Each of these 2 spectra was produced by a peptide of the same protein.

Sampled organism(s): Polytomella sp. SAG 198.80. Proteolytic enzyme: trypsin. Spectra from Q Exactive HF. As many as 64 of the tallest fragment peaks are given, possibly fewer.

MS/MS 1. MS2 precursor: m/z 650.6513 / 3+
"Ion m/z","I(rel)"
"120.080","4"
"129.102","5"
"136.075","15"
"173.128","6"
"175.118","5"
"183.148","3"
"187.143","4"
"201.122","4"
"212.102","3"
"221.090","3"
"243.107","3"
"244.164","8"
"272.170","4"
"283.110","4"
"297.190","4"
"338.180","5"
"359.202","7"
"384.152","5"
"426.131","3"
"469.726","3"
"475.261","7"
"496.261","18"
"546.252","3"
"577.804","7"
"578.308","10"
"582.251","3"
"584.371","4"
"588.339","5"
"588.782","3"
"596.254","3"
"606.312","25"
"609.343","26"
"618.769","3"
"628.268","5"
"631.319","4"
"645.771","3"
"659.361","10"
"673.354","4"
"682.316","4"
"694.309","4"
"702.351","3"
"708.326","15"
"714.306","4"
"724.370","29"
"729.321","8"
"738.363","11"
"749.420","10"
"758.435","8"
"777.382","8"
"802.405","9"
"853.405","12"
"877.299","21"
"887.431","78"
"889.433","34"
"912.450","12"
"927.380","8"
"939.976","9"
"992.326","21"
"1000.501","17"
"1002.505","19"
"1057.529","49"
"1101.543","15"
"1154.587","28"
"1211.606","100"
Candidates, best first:
  YGYANGIGPGLYDIHSPR | confident
What each peak is:
* 1211.61 = y11
* 887.43 = y7
* 1057.53 = y9
* 724.37 = y6
* 1154.59 = y10
* 609.34 = y5
* 606.31 = y11(2+)
* 496.26 = y4
* 1000.50 = y8
* 136.08 = Y immonium
* 359.20 = y3
* 577.80 = y10(2+)
* 175.12 = y1
* 384.15 = b3
* 338.18 = internal-IHS
* 272.17 = y2
* 221.09 = b2
* 243.11 = internal-ANG
* 546.25 = internal-PGLYD
* 212.10 = internal-GPG

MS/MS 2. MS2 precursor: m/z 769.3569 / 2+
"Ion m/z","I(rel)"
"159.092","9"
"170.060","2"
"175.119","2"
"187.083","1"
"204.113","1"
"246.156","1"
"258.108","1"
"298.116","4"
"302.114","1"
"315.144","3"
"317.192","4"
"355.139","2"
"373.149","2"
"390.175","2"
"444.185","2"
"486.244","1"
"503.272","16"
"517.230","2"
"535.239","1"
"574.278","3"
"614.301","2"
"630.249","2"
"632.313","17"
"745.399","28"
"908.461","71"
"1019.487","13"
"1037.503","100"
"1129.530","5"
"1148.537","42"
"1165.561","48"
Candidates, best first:
  ADWQEYLEWAAR | confident
What each peak is:
* 1037.50 = y8
* 908.46 = y7
* 1165.56 = y9
* 1148.54 = y9-NH3
* 745.40 = y6
* 632.31 = y5
* 503.27 = y4
* 1019.49 = y8-H2O
* 159.09 = W immonium
* 317.19 = y3
* 315.14 = internal-WQ
* 574.28 = y9-H2O(2+)
* 614.30 = y5-H2O
* 175.12 = y1
* 355.14 = b3-H2O
* 373.15 = b3
* 630.25 = b5
* 444.19 = internal-WQE
* 246.16 = y2
* 302.11 = internal-DW
* 486.24 = y4-NH3
* 258.11 = internal-QE
* 535.24 = internal-EYLE

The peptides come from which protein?
5-methyltetrahydropteroyltriglutamate--homocysteine S-methyltransferase (PPAR00522_LOCUS6265, A0A7S0UVU7, Polytomella parva).

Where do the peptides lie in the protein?
ADWQEYLEWAAR (646-657), YGYANGIGPGLYDIHSPR (716-733).

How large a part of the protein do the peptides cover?
A total of 30 of 828 residues (4%).